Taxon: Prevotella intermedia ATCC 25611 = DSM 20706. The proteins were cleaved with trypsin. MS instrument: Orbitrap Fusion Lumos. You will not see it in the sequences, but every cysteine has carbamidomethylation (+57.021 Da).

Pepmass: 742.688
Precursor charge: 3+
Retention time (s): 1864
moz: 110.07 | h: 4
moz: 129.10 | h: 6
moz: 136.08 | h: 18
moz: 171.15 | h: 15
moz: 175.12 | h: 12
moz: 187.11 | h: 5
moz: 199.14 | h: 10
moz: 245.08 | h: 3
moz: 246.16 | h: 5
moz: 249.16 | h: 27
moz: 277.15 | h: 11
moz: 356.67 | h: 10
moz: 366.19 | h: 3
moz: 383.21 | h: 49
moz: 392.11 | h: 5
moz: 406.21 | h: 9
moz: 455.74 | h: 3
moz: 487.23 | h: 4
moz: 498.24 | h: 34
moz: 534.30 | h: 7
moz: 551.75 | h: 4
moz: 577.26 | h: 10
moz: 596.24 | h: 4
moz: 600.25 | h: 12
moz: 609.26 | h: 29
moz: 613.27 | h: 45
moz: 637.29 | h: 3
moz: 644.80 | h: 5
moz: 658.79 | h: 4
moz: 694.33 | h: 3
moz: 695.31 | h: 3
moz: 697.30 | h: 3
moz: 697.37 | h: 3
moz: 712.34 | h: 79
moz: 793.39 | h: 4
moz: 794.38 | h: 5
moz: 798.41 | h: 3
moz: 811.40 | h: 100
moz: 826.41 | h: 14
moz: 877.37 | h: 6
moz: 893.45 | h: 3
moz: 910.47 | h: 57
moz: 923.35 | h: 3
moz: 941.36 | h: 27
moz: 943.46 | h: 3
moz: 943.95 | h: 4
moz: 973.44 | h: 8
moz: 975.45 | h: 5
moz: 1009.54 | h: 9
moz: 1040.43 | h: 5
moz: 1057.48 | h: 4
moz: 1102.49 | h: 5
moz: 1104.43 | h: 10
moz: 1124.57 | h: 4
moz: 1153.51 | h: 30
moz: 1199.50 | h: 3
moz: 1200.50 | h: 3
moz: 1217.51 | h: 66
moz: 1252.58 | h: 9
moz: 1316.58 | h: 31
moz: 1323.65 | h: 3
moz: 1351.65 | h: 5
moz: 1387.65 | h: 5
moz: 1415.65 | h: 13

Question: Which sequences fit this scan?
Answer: LYTRYEM[Oxidation]EDVVVVDDHAR - 99%

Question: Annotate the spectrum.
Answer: y1 (175.12); y2 (246.16); y3 (383.21); y4 (498.24); y5 (613.27); y6 (712.34); y6++ (356.67); y7 (811.40); y7++ (406.21); y8 (910.47); y8++ (455.74); y9 (1009.54); y10 (1124.57); y16++ (975.45); b2 (277.15); b4 (534.30); b5 (697.37); b6 (826.41); b7 (973.44); b7++ (487.23); b8 (1102.49); b8++ (551.75); b9 (1217.51); b9++ (609.26); b10 (1316.58); b10++ (658.79); b11 (1415.65); y3-NH3 (366.19); y5-NH3 (596.24); y6-H2O (694.33); y6-NH3 (695.31); y7-H2O (793.39); y7-NH3 (794.38); y8-NH3 (893.45); y16-CH4SO++ (943.46); b9-CH4SO (1153.51); b9-H2O (1199.50); b9-H2O++ (600.25); b10-CH4SO (1252.58); b11-CH4SO (1351.65); a2 (249.16); a6 (798.41); a11 (1387.65); int. VV-CO (171.15); int. VV (199.14); int. ED (245.08); int. M[Oxidation]ED (392.11); H immonium (110.07); Y immonium (136.08); y16-CH4SO++ M+1 (943.95); b9-H2O M+1 (1200.50)

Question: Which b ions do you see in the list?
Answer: b2, b4, b5, b6, b7, b8, b9, b10 and b11.